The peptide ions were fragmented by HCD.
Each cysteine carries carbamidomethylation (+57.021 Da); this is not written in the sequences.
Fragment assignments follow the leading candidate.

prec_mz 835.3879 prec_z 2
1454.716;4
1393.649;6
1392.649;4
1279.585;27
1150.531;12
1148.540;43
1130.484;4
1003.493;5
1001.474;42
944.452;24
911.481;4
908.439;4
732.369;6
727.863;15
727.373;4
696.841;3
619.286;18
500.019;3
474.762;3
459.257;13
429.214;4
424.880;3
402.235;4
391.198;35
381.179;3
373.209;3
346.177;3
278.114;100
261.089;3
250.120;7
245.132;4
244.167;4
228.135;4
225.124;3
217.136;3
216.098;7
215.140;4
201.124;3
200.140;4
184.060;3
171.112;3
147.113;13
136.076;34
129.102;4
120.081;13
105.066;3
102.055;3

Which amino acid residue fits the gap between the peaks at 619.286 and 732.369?
The difference is 113.083, which corresponds to leucine or isoleucine (L/I), residue mass 113.084.

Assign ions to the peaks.
y1 = 147.113; y4 = 402.235; y5 = 459.257; y6 = 619.286; y7 = 732.369; y9 = 944.452; y10 = 1001.474; y11 = 1148.540; y12 = 1279.585; y13++ = 696.841; b2 = 278.114; b3 = 391.198; y1-H2O = 129.102; b2-NH3 = 261.089; a2 = 250.120; int. NI-CO = 200.140; int. IM-CO = 217.136; int. NI = 228.135; int. IM = 245.132; imm. F = 120.081; imm. Y = 136.076

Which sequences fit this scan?
YNIMFGPDICGPGTK
Chance of being right: 0.99

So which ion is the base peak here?
The identity of the m/z 278.114 peak is b2: the first 2 residues (YN), charge 1+.

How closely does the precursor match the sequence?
-1.6 ppm, based on a calculated m/z of 835.3893.

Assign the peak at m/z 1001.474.
The peak at m/z 1001.474 is assigned to y10, which represents the last 10 residues (GPDICGPGTK), charge 1+.

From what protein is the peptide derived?
Calreticulin (CALR, P27797), residues 128 to 142.